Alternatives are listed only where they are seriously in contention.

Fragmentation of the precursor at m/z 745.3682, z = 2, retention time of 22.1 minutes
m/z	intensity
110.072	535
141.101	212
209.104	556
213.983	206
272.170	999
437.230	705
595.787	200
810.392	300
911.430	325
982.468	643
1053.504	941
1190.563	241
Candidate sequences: {"LWHAATHNGTEPR": "very strong, 99%"}
Molecular formula: C65H96N22O19
Monoisotopic mass: 1488.7222 Da
Precursor error: -0.2 ppm
Intensity explained: 93%
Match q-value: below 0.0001
Precursor neutral mass: 1488.722 Da
Order not fixed by the main ion series: L1-W2, H7-E11, P12-R13
Ion assignments: 110.072 (H immonium), 209.104 (int HA), 272.170 (y2), 437.230 (b3), 595.787 (y11^2+), 810.392 (y7), 911.430 (y8), 982.468 (y9), 1053.504 (y10), 1190.563 (y11)

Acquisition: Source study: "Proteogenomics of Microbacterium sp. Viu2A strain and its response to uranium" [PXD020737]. The sample originates from Microbacterium sp. Experimental condition: strain: Viu2A. The digesting enzyme was trypsin. Instrument of acquisition: Q Exactive HF.